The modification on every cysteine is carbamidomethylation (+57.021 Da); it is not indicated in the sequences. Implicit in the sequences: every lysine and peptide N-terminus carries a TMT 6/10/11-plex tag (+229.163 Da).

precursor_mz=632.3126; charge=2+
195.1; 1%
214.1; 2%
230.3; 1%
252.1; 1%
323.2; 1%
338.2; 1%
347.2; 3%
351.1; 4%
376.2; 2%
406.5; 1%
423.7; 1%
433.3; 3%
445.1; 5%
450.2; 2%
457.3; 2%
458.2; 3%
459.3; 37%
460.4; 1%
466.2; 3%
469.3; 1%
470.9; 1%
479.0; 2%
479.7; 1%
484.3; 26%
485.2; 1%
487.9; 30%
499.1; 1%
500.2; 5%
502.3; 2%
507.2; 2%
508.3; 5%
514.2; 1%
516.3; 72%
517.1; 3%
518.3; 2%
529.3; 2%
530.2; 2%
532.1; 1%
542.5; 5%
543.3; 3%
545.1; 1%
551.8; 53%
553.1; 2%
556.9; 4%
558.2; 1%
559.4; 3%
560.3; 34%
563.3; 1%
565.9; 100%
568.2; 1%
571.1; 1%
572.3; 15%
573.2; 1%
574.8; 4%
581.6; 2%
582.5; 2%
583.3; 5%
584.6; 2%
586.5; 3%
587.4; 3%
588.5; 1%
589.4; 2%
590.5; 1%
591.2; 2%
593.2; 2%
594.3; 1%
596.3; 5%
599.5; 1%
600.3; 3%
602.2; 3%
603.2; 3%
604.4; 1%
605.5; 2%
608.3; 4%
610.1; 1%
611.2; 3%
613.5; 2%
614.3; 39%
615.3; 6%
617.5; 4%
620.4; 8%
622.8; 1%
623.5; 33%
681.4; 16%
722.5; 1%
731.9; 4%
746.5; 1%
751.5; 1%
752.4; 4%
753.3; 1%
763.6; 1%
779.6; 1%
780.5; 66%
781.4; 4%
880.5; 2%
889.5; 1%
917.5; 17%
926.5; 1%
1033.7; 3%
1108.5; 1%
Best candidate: NSSYVHGGVD - confident, 99%
Mods: only the fixed ones | Mass error: +1.0 ppm | Explained intensity: 57% | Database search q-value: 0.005 | Precursor neutral mass: 1262.611 Da
Peak annotations: b9^2 (565.9); b8^2 (516.3); b5 (780.5); b6^2 (459.3); prec-18^2 (623.5); b7^2 (487.9); y5 (484.3); b6 (917.5); b4 (681.4); y6 (583.3); a5 (752.4); b5 isotope (781.4); y5-18 (466.2); y4 (347.2); b3 (518.3); y5 isotope (485.2)

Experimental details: Species of origin: Homo sapiens. Protein cleavage by trypsin. Run on Orbitrap Fusion Lumos, fragmented with CID. Low-resolution MS/MS; allow 0.5 m/z on fragment masses.